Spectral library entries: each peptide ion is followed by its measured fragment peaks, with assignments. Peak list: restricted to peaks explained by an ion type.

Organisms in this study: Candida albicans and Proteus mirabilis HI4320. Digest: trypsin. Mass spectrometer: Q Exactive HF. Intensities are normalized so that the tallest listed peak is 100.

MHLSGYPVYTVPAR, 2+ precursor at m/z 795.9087
136.076	10	imm. Y
169.098	4	internal PA
175.119	13	y1
197.129	4	internal PV
223.155	9	internal HL-28
241.112	13	a2
251.151	10	internal HL
269.107	100	b2
298.178	4	internal TVP
326.183	9	y3-17
343.209	13	y3
364.179	6	b3-18
382.191	31	b3
442.277	3	y4
508.234	3	b5-18
706.384	5	y6
902.509	34	y8
1209.624	23	y11
1322.716	24	y12
Probability correct: 99%

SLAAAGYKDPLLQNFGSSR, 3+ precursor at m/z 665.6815
120.081	13	imm. F
136.076	17	imm. Y
143.082	8	internal AA
158.092	4	y1-17
173.128	100	a2
175.119	13	y1
183.149	7	internal PL-28
200.103	4	internal AAG
201.123	54	b2
211.144	7	internal PL
242.150	3	internal LQ
243.108	3	internal QN
244.130	4	internal KD
245.124	3	y2-17
254.149	5	b3-18
262.152	3	y2
271.140	4	internal AAAG
272.160	30	b3
292.165	5	internal YK
325.187	4	b4-18
326.169	3	internal DPL
343.197	7	b4
349.184	7	y3
388.196	3	y4-18
389.181	5	y4-17
406.205	27	y4
454.264	3	internal KDPL
464.213	11	internal GYKD
536.248	5	y5-17
553.273	16	y5
650.287	5	y6-17
667.316	26	y6
777.367	3	y7-18
778.353	11	y7-17
795.373	26	y7
877.441	11	b9
908.458	17	y8
1087.584	3	b11
1101.572	7	y10-17
1118.595	39	y10
1233.626	12	y11
Probability correct: 99%

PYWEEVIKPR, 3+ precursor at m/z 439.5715
136.076	86	imm. Y
159.091	100	imm. W
175.119	44	y1
233.127	59	a2
255.144	41	y2-17
261.121	22	b2
272.170	78	y2
400.265	60	y3
513.352	67	y4
612.421	46	y5
741.457	48	y6
870.499	55	y7
Probability correct: 99%